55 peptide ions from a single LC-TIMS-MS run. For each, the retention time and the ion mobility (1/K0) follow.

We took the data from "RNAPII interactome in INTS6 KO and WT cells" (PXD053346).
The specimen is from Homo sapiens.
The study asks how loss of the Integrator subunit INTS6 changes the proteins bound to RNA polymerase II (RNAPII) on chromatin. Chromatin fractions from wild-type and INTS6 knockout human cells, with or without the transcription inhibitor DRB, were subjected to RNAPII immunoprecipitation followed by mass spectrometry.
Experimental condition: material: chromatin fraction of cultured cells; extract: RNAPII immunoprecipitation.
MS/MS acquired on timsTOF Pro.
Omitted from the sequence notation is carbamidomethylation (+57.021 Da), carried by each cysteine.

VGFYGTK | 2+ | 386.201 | 14.4 min | 0.722
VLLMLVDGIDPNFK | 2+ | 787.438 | 42.2 min | 1.043
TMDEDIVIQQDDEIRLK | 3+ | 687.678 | 26.9 min | 0.900
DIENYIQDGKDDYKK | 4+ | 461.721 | 18.8 min | 0.737
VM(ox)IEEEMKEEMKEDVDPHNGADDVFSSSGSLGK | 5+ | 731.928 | 23.1 min | 0.967
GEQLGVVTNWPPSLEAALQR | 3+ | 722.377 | 40.1 min | 0.870
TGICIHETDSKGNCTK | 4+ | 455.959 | 8.9 min | 0.766
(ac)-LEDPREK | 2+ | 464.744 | 14.3 min | 0.786
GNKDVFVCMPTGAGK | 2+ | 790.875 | 19.8 min | 0.988
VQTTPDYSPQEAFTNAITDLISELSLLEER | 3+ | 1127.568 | 43.1 min | 1.106
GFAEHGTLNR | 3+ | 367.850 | 10.0 min | 0.695
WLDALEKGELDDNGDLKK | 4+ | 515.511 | 25.1 min | 0.838
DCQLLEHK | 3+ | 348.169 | 12.5 min | 0.673
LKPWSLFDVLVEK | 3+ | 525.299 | 42.2 min | 0.778
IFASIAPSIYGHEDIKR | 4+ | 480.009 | 24.3 min | 0.802
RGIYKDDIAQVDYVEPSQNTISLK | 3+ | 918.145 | 25.1 min | 0.972
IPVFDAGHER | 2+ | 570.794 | 16.9 min | 0.892
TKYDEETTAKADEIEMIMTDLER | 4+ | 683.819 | 37.1 min | 0.928
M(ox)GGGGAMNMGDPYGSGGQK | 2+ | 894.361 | 15.9 min | 1.027
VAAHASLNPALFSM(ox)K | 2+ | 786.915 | 22.1 min | 1.039
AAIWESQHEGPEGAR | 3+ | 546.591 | 15.6 min | 0.779
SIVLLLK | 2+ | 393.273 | 30.3 min | 0.742
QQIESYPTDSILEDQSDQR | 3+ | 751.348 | 25.1 min | 0.954
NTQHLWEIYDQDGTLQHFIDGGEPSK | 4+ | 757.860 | 34.2 min | 0.911
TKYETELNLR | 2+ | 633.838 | 16.2 min | 0.921
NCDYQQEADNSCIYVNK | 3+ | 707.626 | 17.7 min | 0.915
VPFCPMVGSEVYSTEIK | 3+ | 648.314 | 32.3 min | 0.916
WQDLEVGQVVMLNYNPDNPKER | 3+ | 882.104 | 33.2 min | 0.976
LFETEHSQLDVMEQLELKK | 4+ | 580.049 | 30.1 min | 0.850
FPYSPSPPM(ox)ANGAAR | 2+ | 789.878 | 19.8 min | 1.006
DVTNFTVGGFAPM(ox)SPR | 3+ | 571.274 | 30.5 min | 0.841
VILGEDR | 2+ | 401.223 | 13.0 min | 0.759
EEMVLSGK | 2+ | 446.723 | 13.9 min | 0.804
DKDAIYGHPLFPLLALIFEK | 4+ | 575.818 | 42.9 min | 0.865
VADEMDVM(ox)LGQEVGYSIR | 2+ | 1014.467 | 31.2 min | 1.132
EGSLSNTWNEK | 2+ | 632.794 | 15.5 min | 0.889
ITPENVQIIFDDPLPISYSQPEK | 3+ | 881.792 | 42.1 min | 0.926
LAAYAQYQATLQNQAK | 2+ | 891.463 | 22.6 min | 1.076
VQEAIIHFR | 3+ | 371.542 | 19.9 min | 0.725
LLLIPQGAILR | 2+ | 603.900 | 37.0 min | 0.920
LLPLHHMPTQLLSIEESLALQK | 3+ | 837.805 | 37.7 min | 0.962
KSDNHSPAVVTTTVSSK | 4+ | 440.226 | 9.7 min | 0.750
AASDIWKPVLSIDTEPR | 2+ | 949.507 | 32.0 min | 1.159
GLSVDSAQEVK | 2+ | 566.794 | 14.7 min | 0.875
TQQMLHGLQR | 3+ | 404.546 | 13.3 min | 0.723
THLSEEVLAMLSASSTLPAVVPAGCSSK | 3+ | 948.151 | 42.4 min | 1.014
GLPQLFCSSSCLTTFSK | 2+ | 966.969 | 36.5 min | 1.125
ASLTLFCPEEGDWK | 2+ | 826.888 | 33.5 min | 1.030
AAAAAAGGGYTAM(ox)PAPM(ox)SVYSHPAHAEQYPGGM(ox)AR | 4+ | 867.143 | 16.0 min | 0.972
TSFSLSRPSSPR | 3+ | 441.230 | 15.3 min | 0.762
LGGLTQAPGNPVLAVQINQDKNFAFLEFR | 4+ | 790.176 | 42.1 min | 0.991
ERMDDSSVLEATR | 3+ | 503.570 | 16.4 min | 0.765
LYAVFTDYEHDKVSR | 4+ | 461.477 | 22.2 min | 0.762
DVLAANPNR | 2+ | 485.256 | 12.2 min | 0.800
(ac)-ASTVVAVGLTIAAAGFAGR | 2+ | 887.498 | 43.2 min | 1.194